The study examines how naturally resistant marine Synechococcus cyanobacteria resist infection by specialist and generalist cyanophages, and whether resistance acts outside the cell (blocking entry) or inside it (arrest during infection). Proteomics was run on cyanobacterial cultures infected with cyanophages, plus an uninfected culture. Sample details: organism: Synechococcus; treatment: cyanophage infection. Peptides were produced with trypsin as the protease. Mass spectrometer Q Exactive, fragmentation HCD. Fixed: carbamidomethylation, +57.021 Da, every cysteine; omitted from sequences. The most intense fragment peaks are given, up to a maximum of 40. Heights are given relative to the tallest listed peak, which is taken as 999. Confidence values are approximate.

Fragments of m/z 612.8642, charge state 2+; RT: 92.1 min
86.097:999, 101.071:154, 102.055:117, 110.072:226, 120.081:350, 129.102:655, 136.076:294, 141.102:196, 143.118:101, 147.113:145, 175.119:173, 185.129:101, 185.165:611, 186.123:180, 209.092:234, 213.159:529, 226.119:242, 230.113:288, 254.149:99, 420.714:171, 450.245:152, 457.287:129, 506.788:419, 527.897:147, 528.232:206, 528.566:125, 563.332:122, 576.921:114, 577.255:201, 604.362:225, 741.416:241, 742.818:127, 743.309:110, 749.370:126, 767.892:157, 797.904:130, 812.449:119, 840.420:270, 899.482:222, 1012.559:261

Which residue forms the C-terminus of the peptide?
It is lysine (K).

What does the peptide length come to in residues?
11 residues in total.

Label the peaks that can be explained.
147.113 [y1 +K], 457.287 [y4 +GRP], 604.362 [y5 +F], 741.416 [y6 +H], 812.449 [y7 +A], 899.482 [y8 +S], 450.245 [y8^2+], 1012.559 [y9 +L], 506.788 [y9^2+], 563.332 [y10^2+ +I], 213.159 [b2 +VI], 129.102 [y1-H2O], 185.165 [a2], 86.097 [imm L/I], 110.072 [imm H], 120.081 [imm F]

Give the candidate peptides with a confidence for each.
VILSAHFGRPK
Match confidence: 99%

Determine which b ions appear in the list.
b2.

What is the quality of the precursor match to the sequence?
The computed m/z is 612.8642; the error is therefore 0.0 ppm.

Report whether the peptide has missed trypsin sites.
No.

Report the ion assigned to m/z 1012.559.
The ion observed at m/z 1012.559 is y9. It represents the last 9 residues (LSAHFGRPK), charge 1+.